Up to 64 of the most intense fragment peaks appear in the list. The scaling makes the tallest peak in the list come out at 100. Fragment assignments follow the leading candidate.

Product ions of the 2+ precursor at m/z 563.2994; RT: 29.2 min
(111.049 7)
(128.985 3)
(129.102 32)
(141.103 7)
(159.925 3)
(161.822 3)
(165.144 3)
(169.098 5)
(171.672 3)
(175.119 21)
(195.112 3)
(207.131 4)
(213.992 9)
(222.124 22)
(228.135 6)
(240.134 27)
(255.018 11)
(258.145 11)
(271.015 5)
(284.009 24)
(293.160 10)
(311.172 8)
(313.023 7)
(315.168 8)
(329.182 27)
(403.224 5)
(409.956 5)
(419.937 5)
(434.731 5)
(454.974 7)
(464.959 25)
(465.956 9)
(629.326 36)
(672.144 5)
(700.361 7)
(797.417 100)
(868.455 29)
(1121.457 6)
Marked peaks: 797.417 (y7) | 629.326 (y5) | 868.455 (y8) | 329.182 (b3) | 240.134 (b2-H2O) | 175.119 (y1) | 258.145 (b2) | 315.168 (y5++) | 311.172 (b3-H2O) | 700.361 (y6) | 141.103 (internal AP-CO) | 434.731 (y8++) | 169.098 (internal AP)
Best match: Q(deam)KAPAPELDR
Assignment confidence: 0.99
Formula: C48H80N14O17; Error: +1.5 ppm; Matched intensity: 57%; Cleavages seen: 5 of 9; Protein: UPF0193 protein EVG1 (C22orf23, Q9BZE7); Protein positions: 148-157

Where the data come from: The specimen is from Homo sapiens. The protein sample was treated with trypsin for digestion. Precursors were fragmented using HCD.